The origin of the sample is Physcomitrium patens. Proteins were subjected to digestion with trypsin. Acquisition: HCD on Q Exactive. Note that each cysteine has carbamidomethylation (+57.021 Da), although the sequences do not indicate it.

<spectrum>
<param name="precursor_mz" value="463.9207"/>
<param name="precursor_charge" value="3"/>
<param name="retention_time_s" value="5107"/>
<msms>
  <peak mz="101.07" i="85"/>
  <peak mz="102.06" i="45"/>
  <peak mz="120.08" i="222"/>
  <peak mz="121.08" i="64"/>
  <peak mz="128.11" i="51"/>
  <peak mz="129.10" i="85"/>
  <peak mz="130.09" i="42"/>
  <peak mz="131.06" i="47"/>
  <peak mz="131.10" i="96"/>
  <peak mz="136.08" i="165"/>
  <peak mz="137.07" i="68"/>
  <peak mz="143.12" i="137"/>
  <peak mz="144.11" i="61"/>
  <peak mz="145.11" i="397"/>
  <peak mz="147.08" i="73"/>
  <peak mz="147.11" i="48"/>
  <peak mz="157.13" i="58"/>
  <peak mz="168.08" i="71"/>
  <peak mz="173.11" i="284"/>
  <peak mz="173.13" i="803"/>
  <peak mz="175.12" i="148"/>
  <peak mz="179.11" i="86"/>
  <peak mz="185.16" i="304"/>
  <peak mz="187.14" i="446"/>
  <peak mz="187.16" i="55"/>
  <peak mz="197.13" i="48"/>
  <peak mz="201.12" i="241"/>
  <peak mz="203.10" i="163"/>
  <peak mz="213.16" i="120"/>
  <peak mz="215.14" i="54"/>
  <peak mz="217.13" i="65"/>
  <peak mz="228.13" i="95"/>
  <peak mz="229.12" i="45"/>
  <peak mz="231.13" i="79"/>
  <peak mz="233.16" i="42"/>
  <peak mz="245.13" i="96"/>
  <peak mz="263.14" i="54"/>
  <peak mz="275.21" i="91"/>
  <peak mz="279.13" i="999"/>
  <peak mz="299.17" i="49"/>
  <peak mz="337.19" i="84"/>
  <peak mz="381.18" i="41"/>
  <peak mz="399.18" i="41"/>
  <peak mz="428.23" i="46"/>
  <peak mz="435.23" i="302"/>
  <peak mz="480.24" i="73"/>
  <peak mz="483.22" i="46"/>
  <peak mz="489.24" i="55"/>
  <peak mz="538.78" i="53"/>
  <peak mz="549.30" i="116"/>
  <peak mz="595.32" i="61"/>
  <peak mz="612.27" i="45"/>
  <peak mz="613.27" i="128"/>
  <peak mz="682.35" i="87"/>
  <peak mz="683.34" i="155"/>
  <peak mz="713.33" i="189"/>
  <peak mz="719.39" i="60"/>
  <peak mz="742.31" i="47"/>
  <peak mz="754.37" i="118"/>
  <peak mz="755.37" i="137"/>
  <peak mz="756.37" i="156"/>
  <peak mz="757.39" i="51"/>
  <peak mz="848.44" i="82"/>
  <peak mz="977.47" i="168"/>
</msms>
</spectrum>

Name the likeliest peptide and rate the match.
SILVEESEIDKK
Est. probability: 99%

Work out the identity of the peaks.
ion	m/z
imm E	102.06
y1-H2O	129.10
y1-NH3	130.09
y1	147.11
a2	173.13
b2	201.12
y2	275.21
y8-H2O²⁺	480.24
y8²⁺	489.24
y9²⁺	538.78
y10²⁺	595.32
y6	719.39
y7	848.44
y8	977.47

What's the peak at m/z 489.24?
m/z: 489.24 | Ion: y8²⁺ | Description: the last 8 residues (EESEIDKK), charge 2+